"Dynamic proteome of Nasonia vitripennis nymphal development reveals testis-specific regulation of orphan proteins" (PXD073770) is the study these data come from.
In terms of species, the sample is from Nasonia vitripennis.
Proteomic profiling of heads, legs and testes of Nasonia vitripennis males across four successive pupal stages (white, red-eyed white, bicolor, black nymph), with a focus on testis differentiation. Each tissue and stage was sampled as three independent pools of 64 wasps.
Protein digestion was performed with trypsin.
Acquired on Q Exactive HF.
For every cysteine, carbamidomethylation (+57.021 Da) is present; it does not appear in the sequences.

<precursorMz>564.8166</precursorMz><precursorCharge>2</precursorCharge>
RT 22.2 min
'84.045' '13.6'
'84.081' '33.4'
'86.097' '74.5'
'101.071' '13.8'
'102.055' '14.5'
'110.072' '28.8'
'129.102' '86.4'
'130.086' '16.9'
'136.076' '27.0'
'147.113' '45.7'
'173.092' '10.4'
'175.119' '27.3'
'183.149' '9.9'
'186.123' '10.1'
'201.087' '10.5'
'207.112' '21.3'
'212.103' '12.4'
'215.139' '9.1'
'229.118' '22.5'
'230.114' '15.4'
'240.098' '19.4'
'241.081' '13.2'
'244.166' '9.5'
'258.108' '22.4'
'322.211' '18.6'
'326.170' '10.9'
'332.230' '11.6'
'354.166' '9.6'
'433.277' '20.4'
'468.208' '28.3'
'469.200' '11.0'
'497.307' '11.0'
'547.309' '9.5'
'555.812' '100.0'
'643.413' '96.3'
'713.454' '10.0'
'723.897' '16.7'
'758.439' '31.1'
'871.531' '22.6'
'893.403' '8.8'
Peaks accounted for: 555.812 prec-H2O^2 | 643.413 y6 | 129.102 y1-H2O | 86.097 imm. L/I | 147.113 y1 | 84.081 imm. K-NH3 | 758.439 y7 | 468.208 b4-H2O | 871.531 y8 | 229.118 int(ID) | 258.108 b2 | 433.277 y4 | 240.098 b2-H2O | 322.211 y6^2 | 130.086 y1-NH3 | 230.114 a2 | 102.055 imm. E | 101.071 a1 | 84.045 imm. E-H2O | 241.081 b2-NH3 | 332.230 y3 | 497.307 int(PITGK) | 326.170 int(IDP) | 186.123 int(GK) | 354.166 b3-NH3 | 215.139 int(IT)
First choice: QEIDPITGKK
Confidence: very strong
Other possibilities: -
Formula: C49H85N13O17
Theoretical neutral mass: 1127.6186 Da
Error: +0.0 ppm
Intensity explained: 78%
Stretches of unproven order: Q1-E2, P5-I6, G8-K9